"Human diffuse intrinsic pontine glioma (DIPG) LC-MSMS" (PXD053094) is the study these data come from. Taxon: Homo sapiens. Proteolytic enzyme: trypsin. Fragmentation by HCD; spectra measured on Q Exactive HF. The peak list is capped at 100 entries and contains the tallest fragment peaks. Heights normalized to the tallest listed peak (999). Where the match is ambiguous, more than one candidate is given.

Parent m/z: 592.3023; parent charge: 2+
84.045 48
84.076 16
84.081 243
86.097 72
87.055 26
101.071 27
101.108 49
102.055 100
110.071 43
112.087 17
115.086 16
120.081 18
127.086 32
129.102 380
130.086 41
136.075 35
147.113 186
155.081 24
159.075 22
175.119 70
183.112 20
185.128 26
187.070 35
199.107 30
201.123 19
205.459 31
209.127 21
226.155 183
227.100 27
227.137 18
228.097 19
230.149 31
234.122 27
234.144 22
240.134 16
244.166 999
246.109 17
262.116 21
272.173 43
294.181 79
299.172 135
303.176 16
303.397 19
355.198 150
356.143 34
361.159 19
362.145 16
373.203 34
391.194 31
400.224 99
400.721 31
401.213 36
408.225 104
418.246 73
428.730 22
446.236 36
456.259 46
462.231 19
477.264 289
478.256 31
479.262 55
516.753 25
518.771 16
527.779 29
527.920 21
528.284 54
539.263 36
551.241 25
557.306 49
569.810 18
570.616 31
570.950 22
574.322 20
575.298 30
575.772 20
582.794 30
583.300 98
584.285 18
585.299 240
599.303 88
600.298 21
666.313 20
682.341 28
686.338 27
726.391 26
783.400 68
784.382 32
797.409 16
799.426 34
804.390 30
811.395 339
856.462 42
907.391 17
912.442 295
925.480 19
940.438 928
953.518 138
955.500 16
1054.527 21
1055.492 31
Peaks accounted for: 84.045 -> Imm-E-18, 84.081 -> Imm-K-17, 86.097 -> Imm-L/I, 101.108 -> Imm-K, 102.055 -> Imm-E, 112.087 -> Imm-R-17, 129.102 -> y1-18, 130.086 -> y1-17, 147.113 -> y1, 199.107 -> internal EP-28, 226.155 -> y2-18, 227.100 -> internal EP, 227.137 -> y2-17, 244.166 -> y2, 355.198 -> y3-18, 356.143 -> internal EPE, 456.259 -> b3, 557.306 -> a4, 583.300 -> prec-18(2+), 585.299 -> b4, 599.303 -> y5, 783.400 -> a6, 811.395 -> b6, 912.442 -> a7, 940.438 -> b7
Match: RLE(cam)EPEEPK
Conf.: long shot
Other possibilities: (cam)-RLEEPEEPK (long shot)
The doubt is over which residue is modified.
Measured neutral mass: 1182.590 Da